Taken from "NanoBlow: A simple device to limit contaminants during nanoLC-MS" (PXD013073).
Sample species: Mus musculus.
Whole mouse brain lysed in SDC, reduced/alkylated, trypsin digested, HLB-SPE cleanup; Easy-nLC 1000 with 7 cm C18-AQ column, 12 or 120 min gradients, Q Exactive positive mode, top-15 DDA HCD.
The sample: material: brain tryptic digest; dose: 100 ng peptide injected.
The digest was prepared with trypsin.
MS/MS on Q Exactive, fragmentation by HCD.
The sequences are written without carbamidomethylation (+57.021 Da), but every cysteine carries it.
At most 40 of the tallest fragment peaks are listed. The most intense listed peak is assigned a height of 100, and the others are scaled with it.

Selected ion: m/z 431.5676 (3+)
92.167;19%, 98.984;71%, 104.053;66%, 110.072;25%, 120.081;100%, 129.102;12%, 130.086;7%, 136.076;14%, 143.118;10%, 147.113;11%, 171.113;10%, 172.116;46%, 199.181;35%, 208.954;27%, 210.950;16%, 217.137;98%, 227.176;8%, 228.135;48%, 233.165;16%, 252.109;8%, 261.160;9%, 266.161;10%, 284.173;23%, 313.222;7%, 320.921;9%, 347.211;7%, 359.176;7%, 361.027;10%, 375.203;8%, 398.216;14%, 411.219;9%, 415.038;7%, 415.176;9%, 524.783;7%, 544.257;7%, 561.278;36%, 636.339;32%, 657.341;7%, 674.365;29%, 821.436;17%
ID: MIGGLFIYNHK (prob. 99%)
Elemental formula: C61H93N15O14S
Theoretical neutral mass: 1291.6747 Da
Cleavages seen: 8 of 10
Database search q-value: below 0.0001
Source protein: AP-2 complex subunit mu (Ap2m1, P84091)
Protein's organism: Mus musculus
Observed mass: 1291.681 Da
Ion assignments:
Imm-M 104.053
Imm-H 110.072
Imm-F 120.081
y1-H2O+ 129.102
y1-NH3+ 130.086
Imm-Y 136.076
internal IG-CO 143.118
y1+ 147.113
internal IG 171.113
a2+ 217.137
internal IGG 228.135
internal LF-CO 233.165
internal NH 252.109
internal LF 261.160
y2-H2O+ 266.161
y2+ 284.173
b4+ 359.176
internal GGLF 375.203
y3+ 398.216
y6++ 411.219
internal YNH 415.176
y9++ 524.783
y4-NH3+ 544.257
y4+ 561.278
y5-NH3+ 657.341
y5+ 674.365
y6+ 821.436